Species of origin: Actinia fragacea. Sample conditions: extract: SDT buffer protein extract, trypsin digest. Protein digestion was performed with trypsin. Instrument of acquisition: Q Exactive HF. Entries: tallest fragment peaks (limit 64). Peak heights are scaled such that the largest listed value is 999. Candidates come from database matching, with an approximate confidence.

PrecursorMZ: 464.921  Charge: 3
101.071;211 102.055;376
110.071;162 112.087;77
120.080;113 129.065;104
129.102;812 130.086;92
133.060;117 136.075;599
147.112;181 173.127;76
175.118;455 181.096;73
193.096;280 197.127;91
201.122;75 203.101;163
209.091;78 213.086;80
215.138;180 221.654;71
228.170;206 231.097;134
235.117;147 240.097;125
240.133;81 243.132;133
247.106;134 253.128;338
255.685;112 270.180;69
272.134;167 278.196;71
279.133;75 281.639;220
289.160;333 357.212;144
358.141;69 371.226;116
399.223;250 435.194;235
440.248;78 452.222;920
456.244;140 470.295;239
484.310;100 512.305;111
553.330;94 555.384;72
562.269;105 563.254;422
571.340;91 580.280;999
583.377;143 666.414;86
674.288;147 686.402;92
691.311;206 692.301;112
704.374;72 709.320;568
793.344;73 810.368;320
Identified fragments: 175.118 is y1, 289.160 is y2, 452.222 is y3, 580.280 is y4, 709.320 is y5, 810.368 is y6, 228.170 is b2, 357.212 is b3, 470.295 is b4, 583.377 is b5, 272.134 is y2-NH3, 435.194 is y3-NH3, 562.269 is y4-H2O, 563.254 is y4-NH3, 691.311 is y5-H2O, 692.301 is y5-NH3, 793.344 is y6-NH3, 666.414 is b6-H2O, 555.384 is a5, 197.127 is int LT-H2O, 203.101 is int TE-CO, 213.086 is int TE-H2O, 215.138 is int LT, 231.097 is int TE, 243.132 is int EI, 371.226 is int KEI, 484.310 is int KEIL, 101.071 is imm Q, 102.055 is imm E, 112.087 is imm R-NH3, 136.075 is imm Y
Shortlist:
1. VKEILTEQYNR (prob. 98%)
Modified residues: none
Chemical formula: C61H101N17O20
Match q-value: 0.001